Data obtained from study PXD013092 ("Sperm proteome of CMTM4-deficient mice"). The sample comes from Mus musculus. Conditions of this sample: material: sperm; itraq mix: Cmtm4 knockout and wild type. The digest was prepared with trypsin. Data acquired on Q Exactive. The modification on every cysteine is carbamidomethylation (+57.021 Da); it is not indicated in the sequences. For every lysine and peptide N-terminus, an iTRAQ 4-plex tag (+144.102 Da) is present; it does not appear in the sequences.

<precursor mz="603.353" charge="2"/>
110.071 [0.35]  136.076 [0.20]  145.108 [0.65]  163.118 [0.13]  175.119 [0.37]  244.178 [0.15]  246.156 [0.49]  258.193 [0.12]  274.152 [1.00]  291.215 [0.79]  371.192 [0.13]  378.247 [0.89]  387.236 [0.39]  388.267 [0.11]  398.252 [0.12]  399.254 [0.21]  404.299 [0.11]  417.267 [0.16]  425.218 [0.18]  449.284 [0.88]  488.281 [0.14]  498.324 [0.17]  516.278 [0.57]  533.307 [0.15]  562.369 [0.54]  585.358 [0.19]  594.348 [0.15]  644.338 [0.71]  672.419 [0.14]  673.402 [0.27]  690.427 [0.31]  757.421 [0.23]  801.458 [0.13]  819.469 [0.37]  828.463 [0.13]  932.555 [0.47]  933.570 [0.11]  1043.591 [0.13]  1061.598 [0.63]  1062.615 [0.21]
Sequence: ELEQLASK
Confidence in the match: 99%
Next best: nothing close
Modified residues: only the fixed ones; Formula: C47[13C]6H92N12[15N]2O17; Monoisotopic mass: 1204.6907 Da; Explained intensity: 71%; Cleavages seen: 7 of 7; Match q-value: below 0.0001; Source protein: Actin-related protein T2 (Actrt2, Q9D9L5); Species: Mus musculus; Precursor neutral mass: 1204.691 Da; Residues the ladder does not order: none
Explained peaks:
| m/z | ion |
|---|---|
| 145.108 | cleaved tag |
| 246.156 | a1 |
| 274.152 | b1 |
| 291.215 | y1 |
| 371.192 | internal LEQ |
| 378.247 | y2 |
| 387.236 | b2 |
| 449.284 | y3 |
| 488.281 | a3 |
| 516.278 | b3 |
| 562.369 | y4 |
| 594.348 | p-H2O++ |
| 644.338 | b4 |
| 672.419 | y5-H2O |
| 673.402 | y5-NH3 |
| 690.427 | y5 |
| 757.421 | b5 |
| 801.458 | y6-H2O |
| 819.469 | y6 |
| 828.463 | b6 |
| 932.555 | y7 |